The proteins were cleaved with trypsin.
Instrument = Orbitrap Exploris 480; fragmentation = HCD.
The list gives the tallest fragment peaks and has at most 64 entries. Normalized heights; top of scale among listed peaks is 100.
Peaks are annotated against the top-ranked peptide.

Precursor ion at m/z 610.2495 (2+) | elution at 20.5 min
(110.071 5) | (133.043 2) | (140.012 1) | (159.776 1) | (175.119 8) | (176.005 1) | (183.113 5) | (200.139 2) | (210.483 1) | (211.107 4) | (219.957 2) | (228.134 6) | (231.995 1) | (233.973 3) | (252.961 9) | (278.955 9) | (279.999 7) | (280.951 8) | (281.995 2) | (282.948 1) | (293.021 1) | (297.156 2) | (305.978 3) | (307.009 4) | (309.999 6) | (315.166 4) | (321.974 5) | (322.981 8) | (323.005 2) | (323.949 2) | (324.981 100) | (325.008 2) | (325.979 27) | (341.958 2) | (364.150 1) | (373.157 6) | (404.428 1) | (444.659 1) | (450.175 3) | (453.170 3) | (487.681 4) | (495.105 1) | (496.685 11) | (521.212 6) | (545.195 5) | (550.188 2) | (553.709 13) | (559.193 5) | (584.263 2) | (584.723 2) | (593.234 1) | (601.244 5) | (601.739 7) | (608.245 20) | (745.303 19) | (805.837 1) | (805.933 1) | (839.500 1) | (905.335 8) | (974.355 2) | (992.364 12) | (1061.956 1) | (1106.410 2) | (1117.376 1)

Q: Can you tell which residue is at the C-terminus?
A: R = arginine.

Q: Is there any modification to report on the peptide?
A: Yes. To report: carbamidomethylation on C4 and carbamidomethylation on C8.

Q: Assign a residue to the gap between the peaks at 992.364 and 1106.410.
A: It works out to 114.046, which fits asparagine (N) (residue mass 114.043).

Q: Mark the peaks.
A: 175.12 y1 | 450.18 y3 | 521.21 y4 | 608.25 y5 | 745.30 y6 | 373.16 y6^2 | 905.34 y7 | 453.17 y7^2 | 992.36 y8 | 496.69 y8^2 | 1106.41 y9 | 553.71 y9^2 | 228.13 b2 | 315.17 b3 | 364.15 y6-H2O^2 | 444.66 y7-NH3^2 | 974.36 y8-H2O | 487.68 y8-H2O^2 | 545.20 y9-NH3^2 | 211.11 b2-NH3 | 297.16 b3-H2O | 200.14 a2 | 601.24 precursor-H2O^2 | 601.74 precursor-NH3^2 | 110.07 H immonium | 133.04 C(cam) immonium

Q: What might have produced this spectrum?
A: LNSC(cam)HSAC(cam)DR
Certainty: 99%